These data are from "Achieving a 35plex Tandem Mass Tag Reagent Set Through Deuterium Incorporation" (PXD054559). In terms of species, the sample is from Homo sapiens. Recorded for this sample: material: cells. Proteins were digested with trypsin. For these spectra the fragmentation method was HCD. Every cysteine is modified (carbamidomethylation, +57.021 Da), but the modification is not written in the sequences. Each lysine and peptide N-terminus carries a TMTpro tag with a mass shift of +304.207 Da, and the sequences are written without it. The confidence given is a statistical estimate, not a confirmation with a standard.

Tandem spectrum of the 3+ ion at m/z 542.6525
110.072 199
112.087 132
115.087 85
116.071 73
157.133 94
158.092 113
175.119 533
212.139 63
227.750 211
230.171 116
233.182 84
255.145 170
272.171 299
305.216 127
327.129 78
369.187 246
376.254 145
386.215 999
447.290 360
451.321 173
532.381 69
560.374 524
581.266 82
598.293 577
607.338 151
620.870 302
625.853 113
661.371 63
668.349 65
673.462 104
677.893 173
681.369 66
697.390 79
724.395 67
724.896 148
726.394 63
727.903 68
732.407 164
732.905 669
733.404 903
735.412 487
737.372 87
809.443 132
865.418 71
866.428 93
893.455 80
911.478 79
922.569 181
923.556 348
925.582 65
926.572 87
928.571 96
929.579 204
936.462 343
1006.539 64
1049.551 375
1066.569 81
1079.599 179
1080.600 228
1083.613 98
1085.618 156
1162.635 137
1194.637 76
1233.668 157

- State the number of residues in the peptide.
  Number of residues: 12.

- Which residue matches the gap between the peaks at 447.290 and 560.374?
  The observed gap, 113.084, agrees with the residue mass of leucine or isoleucine (L/I), 113.084.

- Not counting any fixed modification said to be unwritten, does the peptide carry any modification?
  None.

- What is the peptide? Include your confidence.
  1) AAIIAQRPDNPR (very high)

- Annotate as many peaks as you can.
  [(112.087, "imm(R-17)"), (158.092, "y(1)-17"), (175.119, "y(1)"), (255.145, "y(2)-17"), (272.171, "y(2)"), (305.216, "intact tag"), (327.129, "internal-PDN"), (369.187, "y(3)-17"), (376.254, "b(1)"), (386.215, "y(3)"), (447.290, "b(2)"), (532.381, "a(3)"), (560.374, "b(3)"), (581.266, "y(5)-17"), (598.293, "y(5)"), (620.870, "b(9)(2+)"), (625.853, "y(11)(2+)"), (673.462, "b(4)"), (677.893, "b(10)(2+)"), (737.372, "y(6)-17"), (865.418, "y(7)-17"), (936.462, "y(8)-17"), (1049.551, "y(9)-17"), (1066.569, "y(9)"), (1162.635, "y(10)-17"), (1233.668, "y(11)-17")]

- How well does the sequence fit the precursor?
  Taking 542.6517 as the calculated m/z, the error equals +1.4 ppm.